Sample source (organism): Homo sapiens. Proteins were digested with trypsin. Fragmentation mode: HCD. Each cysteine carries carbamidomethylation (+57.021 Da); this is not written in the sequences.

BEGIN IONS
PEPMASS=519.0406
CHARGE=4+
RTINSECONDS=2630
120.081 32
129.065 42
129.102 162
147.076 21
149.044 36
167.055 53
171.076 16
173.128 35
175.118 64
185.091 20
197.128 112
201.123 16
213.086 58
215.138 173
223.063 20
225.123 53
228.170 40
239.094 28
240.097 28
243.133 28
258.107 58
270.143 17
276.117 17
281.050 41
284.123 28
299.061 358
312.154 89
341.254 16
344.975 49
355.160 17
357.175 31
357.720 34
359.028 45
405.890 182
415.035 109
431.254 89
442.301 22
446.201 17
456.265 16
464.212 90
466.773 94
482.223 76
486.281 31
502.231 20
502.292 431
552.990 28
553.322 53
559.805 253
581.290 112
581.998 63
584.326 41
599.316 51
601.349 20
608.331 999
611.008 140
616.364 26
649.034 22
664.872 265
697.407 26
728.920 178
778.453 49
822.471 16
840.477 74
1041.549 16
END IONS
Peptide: ELSSTVKIPDAAFIQAARR
Match confidence: 99%
Mods: none; Calculated mass: 2072.1378 Da; Precursor mass error: -2.2 ppm; Bond coverage: 14 of 18; Protein match: Intron Large complex component GCFC2 (GCFC2, P16383); Neutral mass: 2072.133 Da
Fragment matches:
y11++	608.331
y9++	502.292
y12++	664.872
y10++	559.805
y11+++	405.890
y13++	728.920
a2	215.138
y17+++	611.008
y8++	466.773
y7++	431.254
b3-H2O	312.154
b8-H2O	840.477
y1	175.118
y16+++	581.998
int. PD	213.086
int. DAA	258.107
y15+++ 13C	553.322
b2-H2O	225.123
y14++	778.453
y5-NH3	584.326
int. VK	228.170
y6++	357.720
immonium F	120.081
y13+++	486.281
y15+++	552.990
b2	243.133
int. PDA	284.123
y6-NH3	697.407
int. TVKI	442.301
int. PD-CO	185.091
int. PDAAF	502.231
y5	601.349
int. SST	276.117
int. PDAA	355.160
int. VKI	341.254
y5+++	201.123
y4-NH3	456.265